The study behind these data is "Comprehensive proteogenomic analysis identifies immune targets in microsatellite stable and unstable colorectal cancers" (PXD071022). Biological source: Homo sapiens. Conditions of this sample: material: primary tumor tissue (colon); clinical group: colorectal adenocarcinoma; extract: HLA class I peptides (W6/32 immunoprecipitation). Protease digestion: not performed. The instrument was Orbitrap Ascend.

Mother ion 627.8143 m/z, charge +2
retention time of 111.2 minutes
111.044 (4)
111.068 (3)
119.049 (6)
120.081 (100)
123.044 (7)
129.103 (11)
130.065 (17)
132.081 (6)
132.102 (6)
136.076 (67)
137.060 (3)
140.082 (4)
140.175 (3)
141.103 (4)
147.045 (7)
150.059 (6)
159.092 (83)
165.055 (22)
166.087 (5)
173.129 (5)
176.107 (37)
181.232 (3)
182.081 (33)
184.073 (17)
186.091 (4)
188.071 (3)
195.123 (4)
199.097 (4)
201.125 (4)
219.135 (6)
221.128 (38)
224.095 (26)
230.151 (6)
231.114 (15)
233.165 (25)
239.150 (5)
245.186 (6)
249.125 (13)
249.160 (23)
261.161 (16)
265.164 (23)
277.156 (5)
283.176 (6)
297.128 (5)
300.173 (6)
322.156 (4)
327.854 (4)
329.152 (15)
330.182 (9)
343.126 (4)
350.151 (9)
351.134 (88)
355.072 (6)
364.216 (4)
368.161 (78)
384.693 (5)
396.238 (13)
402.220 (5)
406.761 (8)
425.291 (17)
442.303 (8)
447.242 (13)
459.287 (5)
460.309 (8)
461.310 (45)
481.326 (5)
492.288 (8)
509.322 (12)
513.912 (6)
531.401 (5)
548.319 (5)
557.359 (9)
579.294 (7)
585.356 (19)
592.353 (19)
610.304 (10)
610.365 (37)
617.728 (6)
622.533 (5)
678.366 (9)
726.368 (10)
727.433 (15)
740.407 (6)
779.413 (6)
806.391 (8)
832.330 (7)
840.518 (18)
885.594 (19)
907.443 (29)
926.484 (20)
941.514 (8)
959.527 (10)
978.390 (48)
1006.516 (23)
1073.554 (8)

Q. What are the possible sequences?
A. FTVTKYWFY [firm]

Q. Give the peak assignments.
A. y(1) at 182.081, y(2) at 329.152, y(5) at 806.391, y(6) at 907.443, y(7) at 1006.516, b(2) at 249.125, b(6) at 740.407, b(7) at 926.484, b(8) at 1073.554, b(2)-H2O at 231.114, b(3)-H2O at 330.182, a(2) at 221.128, int. VTKY at 492.288, int. TKYW at 579.294, immonium F at 120.081, immonium Y at 136.076, immonium W at 159.092

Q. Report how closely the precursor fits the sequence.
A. Theoretical m/z 627.8133; mass error +1.6 ppm.

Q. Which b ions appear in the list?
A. b2, b6, b7 and b8.

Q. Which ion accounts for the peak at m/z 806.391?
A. The peak at m/z 806.391 is the ion y(5), which here means the last 5 residues (KYWFY), charge 1+.